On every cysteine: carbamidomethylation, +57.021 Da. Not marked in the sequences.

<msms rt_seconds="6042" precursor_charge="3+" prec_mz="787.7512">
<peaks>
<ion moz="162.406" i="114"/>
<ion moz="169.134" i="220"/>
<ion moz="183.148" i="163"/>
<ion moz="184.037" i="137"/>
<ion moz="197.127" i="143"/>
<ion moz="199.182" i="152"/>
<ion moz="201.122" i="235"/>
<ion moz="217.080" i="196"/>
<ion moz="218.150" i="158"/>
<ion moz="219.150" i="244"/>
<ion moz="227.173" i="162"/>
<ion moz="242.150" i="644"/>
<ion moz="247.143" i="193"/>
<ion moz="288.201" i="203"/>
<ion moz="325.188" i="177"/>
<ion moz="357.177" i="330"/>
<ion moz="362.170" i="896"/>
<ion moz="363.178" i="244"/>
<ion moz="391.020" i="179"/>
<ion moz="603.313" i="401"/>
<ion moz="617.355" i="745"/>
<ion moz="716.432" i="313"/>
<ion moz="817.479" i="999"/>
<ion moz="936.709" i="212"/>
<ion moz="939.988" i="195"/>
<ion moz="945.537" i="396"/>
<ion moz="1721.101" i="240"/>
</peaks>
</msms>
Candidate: VFDIQITDLQNEQTVSEILR (prob. 0.90)
PTMs: none; Precursor mass error: +4.0 ppm; Matched intensity: 77%; Bonds covered: 8 of 19; Precursor neutral mass: 2360.232 Da; Residues whose order the peaks leave open: V1-F2, I4-Q5, I6-E12, S16-I18, L19-R20
Assigned peaks: 199.182 IL-CO internal, 201.122 TV internal, 217.080 TD internal, 219.150 a2, 227.173 IL internal, 242.150 IQ internal, 247.143 b2, 288.201 y2, 357.177 DIQ internal, 362.170 b3, 363.178 b3 M+1, 603.313 b5, 617.355 y5, 716.432 y6, 817.479 y7, 945.537 y8

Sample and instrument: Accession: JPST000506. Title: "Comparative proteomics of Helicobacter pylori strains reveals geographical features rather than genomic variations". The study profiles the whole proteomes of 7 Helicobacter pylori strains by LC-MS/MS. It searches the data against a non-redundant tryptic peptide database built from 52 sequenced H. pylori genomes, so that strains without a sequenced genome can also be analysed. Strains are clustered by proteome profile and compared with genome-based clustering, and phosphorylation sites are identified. Experimental condition: organism: Helicobacter pylori. Proteins were cut into peptides with trypsin.